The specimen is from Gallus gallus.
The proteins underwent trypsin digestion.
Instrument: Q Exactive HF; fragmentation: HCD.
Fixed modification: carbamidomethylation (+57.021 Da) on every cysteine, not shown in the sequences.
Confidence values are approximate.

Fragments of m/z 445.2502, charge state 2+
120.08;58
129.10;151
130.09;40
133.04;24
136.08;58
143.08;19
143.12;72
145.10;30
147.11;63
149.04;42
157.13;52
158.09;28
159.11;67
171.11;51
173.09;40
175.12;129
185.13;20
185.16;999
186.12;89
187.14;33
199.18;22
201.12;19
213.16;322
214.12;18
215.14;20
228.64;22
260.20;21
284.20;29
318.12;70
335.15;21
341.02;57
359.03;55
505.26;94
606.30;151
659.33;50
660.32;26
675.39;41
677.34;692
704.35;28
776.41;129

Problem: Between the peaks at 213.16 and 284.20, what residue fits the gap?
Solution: Spacing 71.04 -> alanine (A), residue mass 71.04.

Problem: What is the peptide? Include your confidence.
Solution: IVATGICR
ID confidence: 0.99

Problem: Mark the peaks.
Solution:
175.12 → y1
335.15 → y2
505.26 → y4
606.30 → y5
677.34 → y6
776.41 → y7
213.16 → b2
284.20 → b3
158.09 → y1-NH3
318.12 → y2-NH3
659.33 → y6-H2O
660.32 → y6-NH3
185.16 → a2
143.12 → internal VA-CO
145.10 → internal AT-CO
171.11 → internal VA
173.09 → internal AT
133.04 → immonium C(cam)

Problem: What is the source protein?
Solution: Alcohol dehydrogenase 1 (ADH1, P23991), residues 41 to 48 (shared; other genes: 2).

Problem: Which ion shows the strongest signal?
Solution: The peak at m/z 185.16 is the ion a2, which here means the first 2 residues (IV), charge 1+, minus CO.